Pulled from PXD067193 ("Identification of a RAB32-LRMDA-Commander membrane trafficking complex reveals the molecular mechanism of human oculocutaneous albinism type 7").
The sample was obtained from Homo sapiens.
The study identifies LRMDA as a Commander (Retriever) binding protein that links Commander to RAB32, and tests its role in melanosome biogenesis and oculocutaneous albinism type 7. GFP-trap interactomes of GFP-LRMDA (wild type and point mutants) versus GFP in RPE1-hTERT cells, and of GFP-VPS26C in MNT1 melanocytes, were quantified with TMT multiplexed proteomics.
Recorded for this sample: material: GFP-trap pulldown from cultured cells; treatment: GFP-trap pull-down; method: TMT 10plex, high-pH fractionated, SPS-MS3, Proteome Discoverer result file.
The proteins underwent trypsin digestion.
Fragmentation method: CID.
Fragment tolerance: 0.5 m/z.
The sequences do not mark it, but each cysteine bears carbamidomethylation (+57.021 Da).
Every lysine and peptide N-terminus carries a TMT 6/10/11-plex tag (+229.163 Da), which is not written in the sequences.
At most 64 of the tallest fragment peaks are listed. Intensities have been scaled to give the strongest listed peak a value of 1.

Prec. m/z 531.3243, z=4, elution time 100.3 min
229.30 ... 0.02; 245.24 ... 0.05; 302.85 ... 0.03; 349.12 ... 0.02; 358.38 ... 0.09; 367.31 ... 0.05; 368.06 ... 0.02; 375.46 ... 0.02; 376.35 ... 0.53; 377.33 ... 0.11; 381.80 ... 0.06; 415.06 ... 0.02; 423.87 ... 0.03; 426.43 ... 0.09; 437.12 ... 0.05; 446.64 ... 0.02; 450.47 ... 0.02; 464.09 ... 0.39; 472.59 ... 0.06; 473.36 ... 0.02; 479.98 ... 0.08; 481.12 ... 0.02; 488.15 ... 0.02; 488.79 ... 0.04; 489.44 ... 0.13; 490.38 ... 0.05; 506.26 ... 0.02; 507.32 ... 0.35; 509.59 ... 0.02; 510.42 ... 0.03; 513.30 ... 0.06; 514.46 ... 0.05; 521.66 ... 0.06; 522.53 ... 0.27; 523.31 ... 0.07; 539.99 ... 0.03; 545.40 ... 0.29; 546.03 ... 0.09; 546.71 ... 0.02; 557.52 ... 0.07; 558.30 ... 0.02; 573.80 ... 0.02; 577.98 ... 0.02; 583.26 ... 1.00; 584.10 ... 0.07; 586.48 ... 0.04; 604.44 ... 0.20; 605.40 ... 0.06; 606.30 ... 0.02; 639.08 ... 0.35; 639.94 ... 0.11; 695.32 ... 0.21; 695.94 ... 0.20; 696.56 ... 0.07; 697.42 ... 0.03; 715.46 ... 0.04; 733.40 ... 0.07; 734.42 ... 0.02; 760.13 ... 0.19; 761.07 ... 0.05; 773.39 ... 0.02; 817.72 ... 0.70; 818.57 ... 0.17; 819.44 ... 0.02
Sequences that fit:
#1 EKLNIGYIEDLK (firm, 99%)
Modified residues: only the fixed ones
Chemical formula: C89[13C]12H167N18[15N]3O27
Theoretical neutral mass: 2121.2654 Da
Matched intensity: 36%
Bonds covered: 6 of 11
From protein: Plasminogen activator inhibitor 2 (SERPINB2, P05120)
Order taken from the database: E1-G6
Assignments: y1 (376.35) | y1 isotope (377.33) | y2 (489.44) | y2 isotope (490.38) | b6(2+) (557.52) | y3-18 (586.48) | y3 (604.44) | y3 isotope (605.40) | b7(2+) (639.08) | y4-18 (715.46) | y4 (733.40) | y4 isotope (734.42) | b9(2+) (760.13) | b10(2+) (817.72)